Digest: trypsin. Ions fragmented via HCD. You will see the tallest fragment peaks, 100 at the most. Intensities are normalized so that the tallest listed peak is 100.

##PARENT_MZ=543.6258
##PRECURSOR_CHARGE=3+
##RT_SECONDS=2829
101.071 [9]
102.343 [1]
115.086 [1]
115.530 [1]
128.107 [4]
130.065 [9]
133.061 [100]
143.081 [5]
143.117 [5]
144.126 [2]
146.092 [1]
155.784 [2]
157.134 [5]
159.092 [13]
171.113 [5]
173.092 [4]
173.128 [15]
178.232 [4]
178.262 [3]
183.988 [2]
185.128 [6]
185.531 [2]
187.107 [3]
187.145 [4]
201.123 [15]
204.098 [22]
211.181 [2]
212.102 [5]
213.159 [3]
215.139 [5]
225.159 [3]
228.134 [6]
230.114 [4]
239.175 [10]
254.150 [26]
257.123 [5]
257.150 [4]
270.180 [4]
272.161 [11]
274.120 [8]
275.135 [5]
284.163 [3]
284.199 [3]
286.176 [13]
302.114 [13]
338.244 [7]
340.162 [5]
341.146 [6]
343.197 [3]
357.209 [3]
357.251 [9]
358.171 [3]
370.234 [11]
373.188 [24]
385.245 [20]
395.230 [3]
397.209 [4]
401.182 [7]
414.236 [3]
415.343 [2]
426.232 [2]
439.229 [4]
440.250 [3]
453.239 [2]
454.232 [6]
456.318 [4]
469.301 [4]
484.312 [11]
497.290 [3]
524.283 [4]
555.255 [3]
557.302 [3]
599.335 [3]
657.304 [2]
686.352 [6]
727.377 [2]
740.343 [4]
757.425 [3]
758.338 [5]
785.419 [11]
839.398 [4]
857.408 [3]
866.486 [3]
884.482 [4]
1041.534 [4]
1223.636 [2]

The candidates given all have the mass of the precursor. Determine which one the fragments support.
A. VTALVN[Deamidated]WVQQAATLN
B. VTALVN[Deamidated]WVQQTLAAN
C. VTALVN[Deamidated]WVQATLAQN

Best fit: B
The counts of b and y ions that match are 8 for A, 10 for B and 8 for C.

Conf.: 99%
Annotated peaks: imm Q (101.071) | internal AA-CO (115.086) | y_1 (133.061) | internal AA (143.081) | internal AL-CO (157.134) | imm W (159.092) | internal TA (173.092) | a_2 (173.128) | internal AL (185.128) | internal TL-CO (187.145) | b_2 (201.123) | y_2 (204.098) | internal QT-H2O (212.102) | internal LV (213.159) | internal TL (215.139) | internal VQ (228.134) | internal QT (230.114) | b_3-H2O (254.150) | y_3-H2O (257.123) | b_3 (272.161) | internal N[Deamidated]W-CO (274.120) | y_3 (275.135) | internal ALV (284.199) | internal TAL (286.176) | internal N[Deamidated]W (302.114) | internal QQT-H2O (340.162) | internal QTL (343.197) | a_4 (357.251) | internal QQT (358.171) | b_4 (385.245) | internal VN[Deamidated]W (401.182) | internal QTLA (414.236) | y_12³⁺ (453.239) | a_5 (456.318) | b_5 (484.312) | b_6 (599.335) | y_7-H2O (727.377) | a_7 (757.425) | b_7 (785.419) | b_8 (884.482) | b_11-H2O (1223.636)